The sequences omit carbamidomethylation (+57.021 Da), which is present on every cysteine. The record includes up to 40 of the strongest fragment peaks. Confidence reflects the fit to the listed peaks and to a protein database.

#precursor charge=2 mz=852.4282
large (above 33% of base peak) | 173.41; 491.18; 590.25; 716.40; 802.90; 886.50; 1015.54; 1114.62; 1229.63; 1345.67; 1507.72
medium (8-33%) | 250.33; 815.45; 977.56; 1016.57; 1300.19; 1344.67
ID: VPYDDVEAVEAEIVR
Estimated confidence: 99%
Calculated monoisotopic mass: 1702.8414 Da
Bonds covered: 9 of 14
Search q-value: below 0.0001
Order taken from the database: E10-R15
Fragment ions: 716.40: y6 | 815.45: y7 | 886.50: y8 | 1015.54: y9 | 1114.62: y10 | 1229.63: y11 | 1344.67: y12 | 1507.72: y13 | 802.90: y14^2 | 590.25: b5 | 1345.67: y12 iso1

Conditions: Sample: Ferrimicrobium acidiphilum DSM 19497. Experimental condition: strain: DSM 19497; material: cells. Peptides were generated by digestion with trypsin. Instrument: Orbitrap Fusion; fragmentation: HCD.